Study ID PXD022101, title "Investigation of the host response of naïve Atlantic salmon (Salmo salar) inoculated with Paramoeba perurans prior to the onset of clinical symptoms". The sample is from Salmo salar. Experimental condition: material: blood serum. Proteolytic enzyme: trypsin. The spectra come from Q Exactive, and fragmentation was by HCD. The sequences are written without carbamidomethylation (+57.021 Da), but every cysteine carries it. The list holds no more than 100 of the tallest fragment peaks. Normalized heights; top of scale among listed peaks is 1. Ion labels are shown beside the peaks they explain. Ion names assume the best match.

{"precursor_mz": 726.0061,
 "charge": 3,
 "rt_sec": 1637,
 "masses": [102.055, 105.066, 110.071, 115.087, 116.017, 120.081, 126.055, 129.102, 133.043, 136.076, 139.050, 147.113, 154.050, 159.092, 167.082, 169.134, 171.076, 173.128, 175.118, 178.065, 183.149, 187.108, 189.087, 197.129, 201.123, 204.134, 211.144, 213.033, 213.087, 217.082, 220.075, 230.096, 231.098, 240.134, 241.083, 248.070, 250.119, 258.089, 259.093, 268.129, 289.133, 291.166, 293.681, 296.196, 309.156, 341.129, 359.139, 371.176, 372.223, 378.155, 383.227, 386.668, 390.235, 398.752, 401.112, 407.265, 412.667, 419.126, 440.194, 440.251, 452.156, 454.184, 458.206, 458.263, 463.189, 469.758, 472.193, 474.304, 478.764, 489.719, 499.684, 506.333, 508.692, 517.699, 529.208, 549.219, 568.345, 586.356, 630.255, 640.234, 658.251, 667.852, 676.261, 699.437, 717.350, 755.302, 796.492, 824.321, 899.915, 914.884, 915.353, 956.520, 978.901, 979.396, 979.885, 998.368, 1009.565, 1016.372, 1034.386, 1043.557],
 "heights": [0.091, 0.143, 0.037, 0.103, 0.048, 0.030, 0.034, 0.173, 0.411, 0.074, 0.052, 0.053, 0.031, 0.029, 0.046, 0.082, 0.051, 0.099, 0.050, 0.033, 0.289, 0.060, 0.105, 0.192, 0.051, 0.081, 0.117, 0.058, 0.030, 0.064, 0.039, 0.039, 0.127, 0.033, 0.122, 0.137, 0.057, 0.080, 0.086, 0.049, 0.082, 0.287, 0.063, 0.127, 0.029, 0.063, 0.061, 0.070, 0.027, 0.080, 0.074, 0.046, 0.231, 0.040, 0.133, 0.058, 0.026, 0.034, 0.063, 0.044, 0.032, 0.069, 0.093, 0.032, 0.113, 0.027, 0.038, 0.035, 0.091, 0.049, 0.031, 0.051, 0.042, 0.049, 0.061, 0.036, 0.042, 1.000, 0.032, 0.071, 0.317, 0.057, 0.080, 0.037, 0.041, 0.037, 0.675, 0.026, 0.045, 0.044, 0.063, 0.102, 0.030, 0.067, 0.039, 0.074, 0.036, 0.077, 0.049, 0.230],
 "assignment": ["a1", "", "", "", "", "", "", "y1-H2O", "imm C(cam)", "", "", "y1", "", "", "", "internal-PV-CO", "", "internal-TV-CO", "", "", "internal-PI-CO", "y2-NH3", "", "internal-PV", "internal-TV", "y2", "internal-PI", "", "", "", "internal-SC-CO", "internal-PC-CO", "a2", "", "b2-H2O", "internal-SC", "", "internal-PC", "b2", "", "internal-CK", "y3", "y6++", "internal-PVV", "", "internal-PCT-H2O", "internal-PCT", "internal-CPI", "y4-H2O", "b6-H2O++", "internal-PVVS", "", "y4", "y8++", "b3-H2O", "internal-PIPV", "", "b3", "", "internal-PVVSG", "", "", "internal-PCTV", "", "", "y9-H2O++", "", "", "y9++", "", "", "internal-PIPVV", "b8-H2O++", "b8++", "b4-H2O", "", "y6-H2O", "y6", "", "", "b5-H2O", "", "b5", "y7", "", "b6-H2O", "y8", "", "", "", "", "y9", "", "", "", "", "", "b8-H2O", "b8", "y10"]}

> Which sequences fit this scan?
EECKEPCTVSCPIPVVSGK [99%]